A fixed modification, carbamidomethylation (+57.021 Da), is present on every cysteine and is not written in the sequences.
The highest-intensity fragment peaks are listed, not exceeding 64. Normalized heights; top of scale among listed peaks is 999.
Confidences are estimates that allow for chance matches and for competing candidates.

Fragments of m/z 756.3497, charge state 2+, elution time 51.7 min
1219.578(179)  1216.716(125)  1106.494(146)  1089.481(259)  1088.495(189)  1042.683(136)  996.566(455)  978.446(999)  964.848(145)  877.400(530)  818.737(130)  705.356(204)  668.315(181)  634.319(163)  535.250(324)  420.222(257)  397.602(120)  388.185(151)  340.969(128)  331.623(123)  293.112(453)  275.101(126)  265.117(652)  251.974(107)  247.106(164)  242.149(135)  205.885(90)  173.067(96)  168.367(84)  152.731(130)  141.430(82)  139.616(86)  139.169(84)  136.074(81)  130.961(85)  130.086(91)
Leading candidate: EYLQTGDAVDSWK (0.99)
Chemical formula: C67H98N16O24 | Precursor error: -6.0 ppm | Matched intensity: 66% | Cleavages seen: 8 of 12 | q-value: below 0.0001 | Residues the ladder does not order: E1-Y2, G6-D7, S11-K13
Ions assigned:
* 978.446 = y9
* 265.117 = a2
* 877.400 = y8
* 293.112 = b2
* 535.250 = y4
* 1089.481 = y10-NH3
* 420.222 = y3
* 705.356 = y6
* 1088.495 = y10-H2O
* 1219.578 = y11
* 634.319 = y5
* 388.185 = b3-H2O
* 1106.494 = y10
* 242.149 = internal-LQ
* 275.101 = b2-H2O
* 130.086 = y1-NH3
* 136.074 = Y immonium

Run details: The peptides result from digestion with trypsin. Acquired on Orbitrap Fusion Lumos with HCD.